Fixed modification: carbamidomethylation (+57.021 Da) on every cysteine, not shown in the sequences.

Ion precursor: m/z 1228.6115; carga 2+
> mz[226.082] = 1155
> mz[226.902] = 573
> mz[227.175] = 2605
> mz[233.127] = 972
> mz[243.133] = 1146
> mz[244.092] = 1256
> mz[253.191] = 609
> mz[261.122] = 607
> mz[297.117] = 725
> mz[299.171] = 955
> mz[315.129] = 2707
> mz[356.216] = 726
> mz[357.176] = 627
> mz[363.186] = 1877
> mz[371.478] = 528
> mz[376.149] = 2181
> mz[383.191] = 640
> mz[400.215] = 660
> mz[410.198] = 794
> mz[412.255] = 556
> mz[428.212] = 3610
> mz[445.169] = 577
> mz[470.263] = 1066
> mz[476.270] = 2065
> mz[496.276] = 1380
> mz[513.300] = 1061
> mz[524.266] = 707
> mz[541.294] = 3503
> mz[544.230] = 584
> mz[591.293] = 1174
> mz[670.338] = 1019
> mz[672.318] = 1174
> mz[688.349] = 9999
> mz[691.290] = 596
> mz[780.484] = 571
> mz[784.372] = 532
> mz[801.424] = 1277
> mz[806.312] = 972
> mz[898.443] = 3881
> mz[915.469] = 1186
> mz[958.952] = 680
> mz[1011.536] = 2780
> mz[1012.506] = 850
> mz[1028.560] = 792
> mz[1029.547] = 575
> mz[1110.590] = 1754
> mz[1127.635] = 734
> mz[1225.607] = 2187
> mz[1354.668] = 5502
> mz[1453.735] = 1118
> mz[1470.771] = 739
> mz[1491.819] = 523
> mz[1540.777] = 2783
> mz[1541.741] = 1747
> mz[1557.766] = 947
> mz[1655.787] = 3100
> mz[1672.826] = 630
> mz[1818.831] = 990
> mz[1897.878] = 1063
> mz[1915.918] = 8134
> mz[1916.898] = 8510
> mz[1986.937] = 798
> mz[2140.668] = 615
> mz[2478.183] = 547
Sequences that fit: no reliable match
Observed mass: 2455.208 Da

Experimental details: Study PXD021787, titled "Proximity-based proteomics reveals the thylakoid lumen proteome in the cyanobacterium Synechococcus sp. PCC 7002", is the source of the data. Species listed for the study: Synechococcus sp. and Picosynechococcus sp. PCC 7002. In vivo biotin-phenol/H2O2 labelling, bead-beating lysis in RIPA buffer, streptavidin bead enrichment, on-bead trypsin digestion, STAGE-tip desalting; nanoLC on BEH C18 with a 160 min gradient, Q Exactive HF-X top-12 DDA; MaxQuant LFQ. Recorded for this sample: strain: PCC 7002; material: cells; medium: A+ medium, 37 °C, continuous light; treatment: biotin-phenol 2.5 mM 30 min then H2O2 10 mM 1 min (APEX2 labelling); extract: streptavidin enrichment of biotinylated proteins, on-bead trypsin digest. Protein cleavage by trypsin. The data come from Q Exactive HF-X. Note that fragments of known charge are reported as if singly charged.